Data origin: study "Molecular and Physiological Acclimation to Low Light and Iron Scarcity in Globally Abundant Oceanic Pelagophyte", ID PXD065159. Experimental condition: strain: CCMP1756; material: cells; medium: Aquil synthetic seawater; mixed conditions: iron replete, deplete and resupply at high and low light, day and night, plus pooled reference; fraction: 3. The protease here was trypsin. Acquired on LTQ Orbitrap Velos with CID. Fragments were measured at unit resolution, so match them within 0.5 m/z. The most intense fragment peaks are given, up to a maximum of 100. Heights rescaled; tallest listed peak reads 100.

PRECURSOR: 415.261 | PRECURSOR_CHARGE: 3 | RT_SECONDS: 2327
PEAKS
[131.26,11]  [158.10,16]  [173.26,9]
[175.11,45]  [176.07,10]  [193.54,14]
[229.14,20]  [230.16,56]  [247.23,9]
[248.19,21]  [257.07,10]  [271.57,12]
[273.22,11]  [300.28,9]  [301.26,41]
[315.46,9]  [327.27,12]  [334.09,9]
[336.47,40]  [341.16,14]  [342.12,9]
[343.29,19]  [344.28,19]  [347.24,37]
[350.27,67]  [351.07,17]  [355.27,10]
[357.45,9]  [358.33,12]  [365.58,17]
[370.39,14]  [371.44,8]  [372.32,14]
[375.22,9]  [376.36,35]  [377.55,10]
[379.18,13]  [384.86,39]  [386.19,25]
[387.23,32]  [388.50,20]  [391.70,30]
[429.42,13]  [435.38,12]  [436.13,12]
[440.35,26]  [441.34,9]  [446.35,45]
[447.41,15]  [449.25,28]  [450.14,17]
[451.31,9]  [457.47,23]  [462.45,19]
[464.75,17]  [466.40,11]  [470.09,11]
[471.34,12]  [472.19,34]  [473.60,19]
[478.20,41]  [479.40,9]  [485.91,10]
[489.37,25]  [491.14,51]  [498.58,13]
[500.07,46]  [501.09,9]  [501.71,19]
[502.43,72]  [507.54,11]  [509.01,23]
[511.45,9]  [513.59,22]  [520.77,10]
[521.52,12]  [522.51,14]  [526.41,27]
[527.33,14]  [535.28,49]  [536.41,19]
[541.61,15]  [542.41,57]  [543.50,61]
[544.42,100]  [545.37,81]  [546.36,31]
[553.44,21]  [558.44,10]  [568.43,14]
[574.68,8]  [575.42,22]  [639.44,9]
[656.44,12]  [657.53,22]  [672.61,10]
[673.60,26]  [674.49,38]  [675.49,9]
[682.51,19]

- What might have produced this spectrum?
  [TMT6plex]-RALEVVTAR
Chance of being right: 0.99

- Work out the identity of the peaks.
  y1+ 175.11 | y3+ 347.24 | y4+ 446.35 | y5++ 273.22 | y6+ 674.49 | b4++ 350.27 | b7++ 500.07 | b8++ 535.28 | b3-NH3+ 553.44 | a1+ 358.33 | a3+ 542.41 | b2-NH3+ or b6-H2O++ 440.35 | y4+ 13C 447.41 | y6+ 13C 675.49

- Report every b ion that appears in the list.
  b4, b7 and b8.

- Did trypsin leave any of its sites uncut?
  1; cleavage was missed after R1.